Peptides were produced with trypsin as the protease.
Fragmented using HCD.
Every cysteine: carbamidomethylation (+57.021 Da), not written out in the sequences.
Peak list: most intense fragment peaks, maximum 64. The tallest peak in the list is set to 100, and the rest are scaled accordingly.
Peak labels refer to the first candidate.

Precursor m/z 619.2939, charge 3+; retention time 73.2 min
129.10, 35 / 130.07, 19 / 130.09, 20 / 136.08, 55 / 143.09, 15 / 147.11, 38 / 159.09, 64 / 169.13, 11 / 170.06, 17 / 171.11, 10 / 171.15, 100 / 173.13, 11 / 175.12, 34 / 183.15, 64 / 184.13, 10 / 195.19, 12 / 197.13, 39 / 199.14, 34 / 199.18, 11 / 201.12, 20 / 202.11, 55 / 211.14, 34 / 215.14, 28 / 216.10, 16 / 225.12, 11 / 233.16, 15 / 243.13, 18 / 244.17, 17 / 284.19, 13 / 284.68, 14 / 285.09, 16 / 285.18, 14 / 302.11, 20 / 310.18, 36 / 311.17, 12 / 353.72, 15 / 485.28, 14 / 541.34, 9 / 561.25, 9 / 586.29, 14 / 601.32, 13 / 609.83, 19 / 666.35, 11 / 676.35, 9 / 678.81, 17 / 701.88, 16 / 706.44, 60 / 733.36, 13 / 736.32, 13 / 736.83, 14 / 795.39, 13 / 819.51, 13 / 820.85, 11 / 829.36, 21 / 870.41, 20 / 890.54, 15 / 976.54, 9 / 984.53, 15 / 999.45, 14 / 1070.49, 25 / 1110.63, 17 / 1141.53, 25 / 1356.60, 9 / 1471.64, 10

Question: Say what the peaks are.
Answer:
m/z 147.11: y1
m/z 310.18: y2
m/z 586.29: y4
m/z 733.36: y5
m/z 870.41: y6
m/z 999.45: y7
m/z 1070.49: y8
m/z 1141.53: y9
m/z 1356.60: y11
m/z 678.81: y11^2+
m/z 1471.64: y12
m/z 736.32: y12^2+
m/z 829.36: y13^2+
m/z 199.14: b2
m/z 129.10: y1-18
m/z 130.09: y1-17
m/z 820.85: y13-17^2+
m/z 171.15: a2
m/z 136.08: Y immonium
m/z 159.09: W immonium
m/z 736.83: y12^2+ iso1

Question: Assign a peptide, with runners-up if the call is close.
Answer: VVWDSQAAEHFFEYK [0.99]

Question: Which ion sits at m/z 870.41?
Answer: The identity of the m/z 870.41 peak is y6: the last 6 residues (HFFEYK), charge 1+.